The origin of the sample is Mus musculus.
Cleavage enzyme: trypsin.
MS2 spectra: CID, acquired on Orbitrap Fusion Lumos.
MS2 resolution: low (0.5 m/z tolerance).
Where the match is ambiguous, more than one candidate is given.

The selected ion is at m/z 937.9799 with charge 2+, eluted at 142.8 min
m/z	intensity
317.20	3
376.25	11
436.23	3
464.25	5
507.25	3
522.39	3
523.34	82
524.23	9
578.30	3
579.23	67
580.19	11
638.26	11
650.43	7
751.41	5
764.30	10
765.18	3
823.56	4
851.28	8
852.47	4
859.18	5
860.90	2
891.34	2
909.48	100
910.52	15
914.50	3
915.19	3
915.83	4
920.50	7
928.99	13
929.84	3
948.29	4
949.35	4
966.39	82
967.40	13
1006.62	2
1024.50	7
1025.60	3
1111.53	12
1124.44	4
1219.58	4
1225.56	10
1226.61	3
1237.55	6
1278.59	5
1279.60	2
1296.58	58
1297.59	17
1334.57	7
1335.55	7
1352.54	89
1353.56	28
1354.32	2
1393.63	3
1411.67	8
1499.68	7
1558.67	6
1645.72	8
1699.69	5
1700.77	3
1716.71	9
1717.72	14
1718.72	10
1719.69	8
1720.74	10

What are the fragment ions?
mz,ion
909.48,y(6)
1352.54,b(11)
523.34,y(2)
966.39,b(7)
579.23,b(3)
1296.58,y(10)
1353.56,b(11) M+1
1297.59,y(10) M+1
910.52,y(6) M+1
928.99,parent-H2O²⁺
967.40,b(7) M+1
1111.53,y(8)
376.25,y(1)
580.19,b(3) M+1
638.26,y(3)
764.30,b(5)
1225.56,y(9)
524.23,y(2) M+1
1411.67,y(11)
851.28,b(6)
1334.57,b(11)-H2O
1024.50,y(7)
1499.68,b(12)
650.43,b(4)
1558.67,y(12)
1237.55,b(10)
751.41,y(4)
464.25,b(2)
1278.59,y(10)-H2O
949.35,b(7)-NH3
1124.44,b(9)
948.29,b(7)-H2O
1219.58,b(10)-H2O
852.47,y(5)
436.23,a(2)
317.20,b(1)
1025.60,y(7) M+1
1393.63,y(11)-H2O
765.18,b(5) M+1
1226.61,y(9) M+1

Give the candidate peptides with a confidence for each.
[TMT6plex]-SFDANSDGTLDFK[TMT6plex] (firm, 99%)

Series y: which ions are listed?
y1, y2, y3, y4, y5, y6, y7, y8, y9, y10, y11 and y12.

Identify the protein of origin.
Recoverin (Rcvrn, P34057), residues 72 to 84.